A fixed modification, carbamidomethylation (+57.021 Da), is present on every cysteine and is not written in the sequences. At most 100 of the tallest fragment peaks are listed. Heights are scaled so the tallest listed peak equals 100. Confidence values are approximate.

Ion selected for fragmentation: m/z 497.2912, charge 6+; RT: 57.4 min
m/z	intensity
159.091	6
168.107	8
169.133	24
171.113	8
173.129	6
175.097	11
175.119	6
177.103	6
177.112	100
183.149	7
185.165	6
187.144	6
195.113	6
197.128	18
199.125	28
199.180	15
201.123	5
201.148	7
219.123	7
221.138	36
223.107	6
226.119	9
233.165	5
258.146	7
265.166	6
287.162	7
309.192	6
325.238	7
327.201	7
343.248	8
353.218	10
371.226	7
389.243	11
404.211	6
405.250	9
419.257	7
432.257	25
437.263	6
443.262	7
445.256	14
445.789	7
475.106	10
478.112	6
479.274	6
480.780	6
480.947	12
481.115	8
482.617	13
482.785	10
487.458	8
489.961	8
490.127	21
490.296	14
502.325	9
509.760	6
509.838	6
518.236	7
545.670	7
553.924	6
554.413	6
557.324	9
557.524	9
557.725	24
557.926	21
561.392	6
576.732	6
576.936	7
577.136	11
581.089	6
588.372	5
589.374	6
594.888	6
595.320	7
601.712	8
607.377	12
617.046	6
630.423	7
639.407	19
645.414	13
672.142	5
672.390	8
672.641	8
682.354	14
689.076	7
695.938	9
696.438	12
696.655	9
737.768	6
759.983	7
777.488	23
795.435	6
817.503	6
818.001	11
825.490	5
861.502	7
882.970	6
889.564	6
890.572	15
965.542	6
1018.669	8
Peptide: VPPPIHQFSQTLDKTTAVKLFKLLEK [highly likely]
Modifications: none
Chemical formula: C140H228N34O37
Precursor mass error: +1.0 ppm
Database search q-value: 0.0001
Species: Drosophila melanogaster
Order not fixed by the main ion series: P3-L12, A17-V18, L24-K26
Assignments:
  389.243 y3
  502.325 y4
  630.423 y5
  777.488 y6
  890.572 y7
  445.789 y7(2+)
  1018.669 y8
  509.838 y8(2+)
  594.888 y10(2+)
  645.414 y11(2+)
  695.938 y12(2+)
  759.983 y13(2+)
  817.503 y14(2+)
  480.780 y25(6+)
  197.128 b2
  258.146 y2-H2O
  371.226 y3-H2O
  169.133 a2
  480.947 y25(6+) isotope
  481.115 y25(6+) 2nd isotope
  696.438 y12(2+) isotope
  818.001 y14(2+) isotope
Likely also present: LGSGGVVLLLNKKLKGIISYGSIR, charge 5, m/z 497.91; its peaks: b2 171.113, y1 175.119, y4 432.257, y5 595.320, y6 682.354, y7 795.435, y9 965.542

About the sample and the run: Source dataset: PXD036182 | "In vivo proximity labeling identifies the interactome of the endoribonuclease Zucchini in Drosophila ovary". The sample comes from Drosophila melanogaster. Conditions of this sample: material: ovary; genotype: transgenic Zucchini-TurboID; treatment: bait: Zucchini-TurboID; extract: streptavidin-enriched biotinylated peptides. Protease for the digest: trypsin. Instrument: Orbitrap Eclipse (fragmentation by HCD).